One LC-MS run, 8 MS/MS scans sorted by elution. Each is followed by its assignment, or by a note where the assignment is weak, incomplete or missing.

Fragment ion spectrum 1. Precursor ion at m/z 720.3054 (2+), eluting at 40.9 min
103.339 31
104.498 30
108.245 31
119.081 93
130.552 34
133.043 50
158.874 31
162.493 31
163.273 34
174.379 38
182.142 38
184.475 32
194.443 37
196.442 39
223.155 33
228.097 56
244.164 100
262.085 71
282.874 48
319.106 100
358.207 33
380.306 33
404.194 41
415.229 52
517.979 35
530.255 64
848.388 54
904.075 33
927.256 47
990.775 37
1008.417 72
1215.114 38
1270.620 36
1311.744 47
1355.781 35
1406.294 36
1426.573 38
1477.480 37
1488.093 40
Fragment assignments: 133.043 (immonium C(cam)); 244.164 (y2); 262.085 (b2); 319.106 (b3); 358.207 (y3); 415.229 (y4); 530.255 (y5); 848.388 (y8); 1008.417 (y9)
Match: TC[Carbamidomethyl]GLC[Carbamidomethyl]GNFN[Deamidated]GNPK [98%]

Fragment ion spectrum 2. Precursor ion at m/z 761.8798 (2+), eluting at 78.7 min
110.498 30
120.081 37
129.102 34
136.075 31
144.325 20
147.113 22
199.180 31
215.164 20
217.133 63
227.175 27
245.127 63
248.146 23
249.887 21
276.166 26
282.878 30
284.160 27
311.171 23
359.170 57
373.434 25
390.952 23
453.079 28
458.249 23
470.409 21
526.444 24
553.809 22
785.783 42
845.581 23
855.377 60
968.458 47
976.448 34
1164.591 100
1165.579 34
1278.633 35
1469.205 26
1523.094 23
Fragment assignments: 120.081 (immonium F); 136.075 (immonium Y); 217.133 (a2); 245.127 (b2); 276.166 (y2); 311.171 (int(NPV)); 359.170 (b3); 855.377 (y7); 968.458 (y8); 1164.591 (y10); 1278.633 (y11)
Match: PFNPVLGETYETR [90%]

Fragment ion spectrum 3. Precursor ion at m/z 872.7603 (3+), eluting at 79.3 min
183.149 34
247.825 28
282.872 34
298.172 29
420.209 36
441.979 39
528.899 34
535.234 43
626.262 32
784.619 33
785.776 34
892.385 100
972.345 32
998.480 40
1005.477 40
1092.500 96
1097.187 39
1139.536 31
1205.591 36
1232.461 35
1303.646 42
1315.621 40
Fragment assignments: 298.172 (int(PIS)); 420.209 (y4); 535.234 (y5); 892.385 (y8); 998.480 (b11); 1005.477 (y9); 1092.500 (y10); 1205.591 (y11)
Match: ASSSVSIAHSASATGPISIDEIDTDGK [90%]

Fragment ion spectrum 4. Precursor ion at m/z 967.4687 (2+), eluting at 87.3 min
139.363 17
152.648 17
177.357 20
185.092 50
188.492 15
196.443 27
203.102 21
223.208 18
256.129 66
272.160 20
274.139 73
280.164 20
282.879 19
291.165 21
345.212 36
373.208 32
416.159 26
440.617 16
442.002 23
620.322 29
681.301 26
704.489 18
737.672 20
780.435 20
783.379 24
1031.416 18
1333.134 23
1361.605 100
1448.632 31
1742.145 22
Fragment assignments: 185.092 (b2-H2O); 203.102 (b2); 256.129 (b3-H2O); 272.160 (int(TAV)); 274.139 (b3); 291.165 (y3); 345.212 (a4); 373.208 (b4); 416.159 (int(PC[Carbamidomethyl]GT)); 620.322 (y6); 681.301 (y12²⁺); 783.379 (y7); 1361.605 (y12); 1448.632 (y13)
Match: TTAVLSPC[Carbamidomethyl]GTYYTLN[Deamidated]GSK [85%]; else something else [15%]

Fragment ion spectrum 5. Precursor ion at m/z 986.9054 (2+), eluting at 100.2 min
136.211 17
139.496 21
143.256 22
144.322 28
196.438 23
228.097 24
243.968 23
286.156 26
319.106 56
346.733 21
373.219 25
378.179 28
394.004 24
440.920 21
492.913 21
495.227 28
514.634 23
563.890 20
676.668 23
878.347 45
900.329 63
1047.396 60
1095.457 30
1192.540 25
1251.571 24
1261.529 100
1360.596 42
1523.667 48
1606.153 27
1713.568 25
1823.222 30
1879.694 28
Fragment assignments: 319.106 (b3); 378.179 (y3); 495.227 (int(TMYV)); 900.329 (y7); 1047.396 (y8); 1261.529 (y10); 1360.596 (y11); 1523.667 (y12)
Match: GC[Carbamidomethyl]TMYVTLFPC[Carbamidomethyl]NEC[Carbamidomethyl]AK, carrying a sodium ion in place of a proton (+21.982 Da) at an undetermined site [40%]; else something else [60%]

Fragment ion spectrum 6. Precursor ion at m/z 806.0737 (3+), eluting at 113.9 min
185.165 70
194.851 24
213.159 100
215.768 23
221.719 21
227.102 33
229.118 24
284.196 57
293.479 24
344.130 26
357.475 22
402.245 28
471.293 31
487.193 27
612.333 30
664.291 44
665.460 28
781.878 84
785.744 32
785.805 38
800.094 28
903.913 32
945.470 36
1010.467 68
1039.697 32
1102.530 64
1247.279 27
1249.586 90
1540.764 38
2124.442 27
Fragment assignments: 185.165 (a2); 213.159 (b2); 229.118 (int(VE)); 284.196 (b3); 402.245 (y3); 781.878 (y14²⁺); 903.913 (y16²⁺); 945.470 (y8); 1010.467 (y18²⁺); 1102.530 (b10)
Match: VIAINVEDPEANALNNISDVQR with a sodium ion in place of a proton (+21.982 Da); the site is not settled [40%]; else something else [60%]

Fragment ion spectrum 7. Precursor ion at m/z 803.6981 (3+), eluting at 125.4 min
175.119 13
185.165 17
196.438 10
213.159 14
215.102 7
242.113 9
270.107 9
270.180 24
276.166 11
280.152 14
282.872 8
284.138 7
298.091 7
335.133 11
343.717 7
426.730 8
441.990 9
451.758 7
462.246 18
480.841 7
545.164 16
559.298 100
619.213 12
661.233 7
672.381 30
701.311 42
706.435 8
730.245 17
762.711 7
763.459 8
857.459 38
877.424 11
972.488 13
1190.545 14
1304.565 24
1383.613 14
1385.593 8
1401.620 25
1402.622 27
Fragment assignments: 175.119 (y1); 185.165 (a2); 213.159 (b2); 270.107 (int(PN[Deamidated]G)); 270.180 (b3); 276.166 (y2); 280.152 (y4²⁺); 284.138 (int(PW)); 335.133 (int(GYN)); 462.246 (y3); 545.164 (int(PN[Deamidated]GC[Carbamidomethyl]D)); 559.298 (y4); 672.381 (y5); 701.311 (y12²⁺); 857.459 (y7); 877.424 (b8); 972.488 (y8); 1304.565 (y11); 1383.613 (y12-H2O); 1401.620 (y12); 1402.622 (y12+i)
Match: IVGIGYNC[Carbamidomethyl]MPN[Deamidated]GC[Carbamidomethyl]DGQLPWTR [40%]; else something else [60%]

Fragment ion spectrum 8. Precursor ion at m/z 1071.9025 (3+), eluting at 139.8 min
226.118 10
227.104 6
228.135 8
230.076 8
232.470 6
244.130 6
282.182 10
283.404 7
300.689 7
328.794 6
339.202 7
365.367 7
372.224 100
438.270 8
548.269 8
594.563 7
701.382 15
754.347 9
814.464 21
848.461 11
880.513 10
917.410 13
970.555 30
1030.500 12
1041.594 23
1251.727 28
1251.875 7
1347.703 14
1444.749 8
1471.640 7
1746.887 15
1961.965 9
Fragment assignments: 226.118 (int(PAG)); 228.135 (b2); 230.076 (int(DN)); 282.182 (int(PLA)); 339.202 (int(PLAG)); 372.224 (y4); 438.270 (int(PLAGV)); 701.382 (y7); 814.464 (y8); 848.461 (b8); 970.555 (y10); 1041.594 (y11); 1251.727 (y13); 1347.703 (b13); 1746.887 (b17); 1961.965 (b19)
Match: INGAEIHIGNSLQDNGITNPLAGVISEIPAGK isolated at M+1 [85%]; else something else [15%]

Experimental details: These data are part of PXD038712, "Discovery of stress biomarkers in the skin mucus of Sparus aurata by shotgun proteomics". Source species: Sparus aurata. Sample details: material: skin mucus; treatment: hypoxia. Digestion was done with trypsin. Spectra from Q Exactive.